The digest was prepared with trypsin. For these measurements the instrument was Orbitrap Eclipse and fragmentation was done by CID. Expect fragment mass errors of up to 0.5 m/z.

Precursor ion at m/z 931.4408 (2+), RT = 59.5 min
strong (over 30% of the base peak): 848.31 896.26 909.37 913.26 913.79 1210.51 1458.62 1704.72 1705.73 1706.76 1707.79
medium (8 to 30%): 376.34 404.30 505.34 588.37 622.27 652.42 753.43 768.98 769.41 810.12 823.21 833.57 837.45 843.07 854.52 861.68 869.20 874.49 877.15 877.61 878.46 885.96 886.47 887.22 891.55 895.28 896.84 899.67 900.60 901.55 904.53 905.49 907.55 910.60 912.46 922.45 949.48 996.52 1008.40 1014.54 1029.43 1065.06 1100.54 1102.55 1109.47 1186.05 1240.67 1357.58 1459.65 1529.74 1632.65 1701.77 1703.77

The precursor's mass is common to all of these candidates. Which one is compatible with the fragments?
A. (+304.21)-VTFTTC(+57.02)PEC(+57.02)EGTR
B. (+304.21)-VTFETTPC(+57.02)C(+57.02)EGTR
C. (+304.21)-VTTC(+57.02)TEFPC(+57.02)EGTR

A, peptide (+304.21)-VTFTTC(+57.02)PEC(+57.02)EGTR. b and y ion matches: 16 for A, 9 for B and 8 for C.

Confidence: firm, 99%
Fragment matches:
y12	1458.62
y7	848.31
y10	1210.51
y11	1357.58
b1	404.30
y9	1109.47
b6	1014.54
prec-H2O 2+	922.45
y12 M+1	1459.65
b8	1240.67
y5	622.27
a1	376.34
b3	652.42
y8	1008.40
b10	1529.74
b2	505.34
b4	753.43
b5	854.52
b6-H2O	996.52